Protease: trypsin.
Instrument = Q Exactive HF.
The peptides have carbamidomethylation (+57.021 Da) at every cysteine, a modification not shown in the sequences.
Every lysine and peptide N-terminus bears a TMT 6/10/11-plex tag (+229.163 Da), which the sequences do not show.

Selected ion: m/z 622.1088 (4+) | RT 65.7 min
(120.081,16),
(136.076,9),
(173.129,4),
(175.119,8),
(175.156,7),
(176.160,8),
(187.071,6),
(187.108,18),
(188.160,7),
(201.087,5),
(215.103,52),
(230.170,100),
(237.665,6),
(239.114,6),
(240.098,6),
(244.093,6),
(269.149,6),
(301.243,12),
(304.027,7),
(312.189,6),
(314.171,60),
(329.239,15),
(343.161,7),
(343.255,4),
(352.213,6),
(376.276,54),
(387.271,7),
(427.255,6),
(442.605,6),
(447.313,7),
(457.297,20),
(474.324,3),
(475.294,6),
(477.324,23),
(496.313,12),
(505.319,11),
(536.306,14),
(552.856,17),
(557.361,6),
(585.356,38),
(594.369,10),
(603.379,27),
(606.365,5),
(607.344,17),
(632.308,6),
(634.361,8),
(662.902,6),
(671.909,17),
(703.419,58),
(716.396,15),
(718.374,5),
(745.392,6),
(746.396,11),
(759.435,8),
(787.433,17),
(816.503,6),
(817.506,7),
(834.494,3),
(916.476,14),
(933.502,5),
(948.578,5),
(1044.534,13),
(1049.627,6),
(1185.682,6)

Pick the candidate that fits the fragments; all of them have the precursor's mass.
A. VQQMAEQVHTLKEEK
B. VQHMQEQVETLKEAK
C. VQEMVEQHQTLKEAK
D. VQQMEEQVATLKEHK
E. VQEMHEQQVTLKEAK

The answer is A.

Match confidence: very high
Identified fragments:
m/z 230.170: cleaved tag
m/z 301.243: a1
m/z 329.239: b1
m/z 376.276: y1
m/z 457.297: b2
m/z 496.313: y4²⁺
m/z 505.319: y2
m/z 552.856: y5²⁺
m/z 557.361: a3
m/z 585.356: b3
m/z 594.369: y6-H2O²⁺
m/z 603.379: y6²⁺
m/z 634.361: y3
m/z 662.902: y7-H2O²⁺
m/z 671.909: y7²⁺
m/z 716.396: b4
m/z 759.435: a5
m/z 787.433: b5
m/z 916.476: b6
m/z 1044.534: b7